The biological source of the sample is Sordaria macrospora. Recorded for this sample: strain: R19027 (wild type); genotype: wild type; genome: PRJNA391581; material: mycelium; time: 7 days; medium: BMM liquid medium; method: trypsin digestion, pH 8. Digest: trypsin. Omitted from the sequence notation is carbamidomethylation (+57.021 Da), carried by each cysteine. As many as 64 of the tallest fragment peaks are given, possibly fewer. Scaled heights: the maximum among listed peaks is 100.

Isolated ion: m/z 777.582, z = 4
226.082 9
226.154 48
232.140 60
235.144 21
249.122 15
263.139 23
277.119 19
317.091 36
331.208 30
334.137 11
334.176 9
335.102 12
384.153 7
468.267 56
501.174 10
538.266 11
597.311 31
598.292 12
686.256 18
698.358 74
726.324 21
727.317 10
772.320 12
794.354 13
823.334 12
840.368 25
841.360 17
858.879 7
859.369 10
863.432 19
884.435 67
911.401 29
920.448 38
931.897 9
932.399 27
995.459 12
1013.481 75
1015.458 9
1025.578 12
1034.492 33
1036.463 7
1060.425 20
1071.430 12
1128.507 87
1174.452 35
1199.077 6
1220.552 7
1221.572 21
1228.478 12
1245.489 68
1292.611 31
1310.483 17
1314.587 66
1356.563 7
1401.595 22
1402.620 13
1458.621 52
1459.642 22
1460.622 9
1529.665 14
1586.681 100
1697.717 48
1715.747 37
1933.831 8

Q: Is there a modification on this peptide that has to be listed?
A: None.

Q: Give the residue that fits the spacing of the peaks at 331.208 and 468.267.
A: The match is histidine (H): gap 137.059, residue mass 137.059.

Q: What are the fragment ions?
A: y2 +GR 232.140 | y3 +V 331.208 | y4 +H 468.267 | y5 +E 597.311 | y6 +T 698.358 | y7 +W 884.435 | y8 +E 1013.481 | y9 +D 1128.507 | y10 +W 1314.587 | y11 +S 1401.595 | y12 +G 1458.621 | y13 +A 1529.665 | y14 +G 1586.681 | y15 +E 1715.747 | y16^2 +F 931.897 | y17 +A 1933.831 | b3 +SSC 335.102 | b7 772.320 | b9 +CQ 1060.425 | b10 +N 1174.452 | b11 +A 1245.489 | y8-H2O 995.459 | y15-H2O 1697.717 | y18-H2O^2 1015.458 | b3-H2O 317.091 | b11-NH3 1228.478 | int. PK 226.154 | int. FE-CO 249.122 | int. FE 277.119 | int. FEG 334.137 | int. PDCQ 501.174 | int. PDCQNA 686.256 | int. PKPDCQ 726.324

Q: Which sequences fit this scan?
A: SSCPKPDCQNAFEGAGSWDEWTEHVGR
Chance of being right: 99%
Lower-ranked matches: none

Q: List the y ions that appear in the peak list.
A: y2, y3, y4, y5, y6, y7, y8, y9, y10, y11, y12, y13, y14, y15, y16 and y17.

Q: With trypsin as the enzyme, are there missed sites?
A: The peptide contains none.

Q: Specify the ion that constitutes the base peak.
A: m/z 1586.681 is due to y14, that is, the last 14 residues (GAGSWDEWTEHVGR), charge 1+.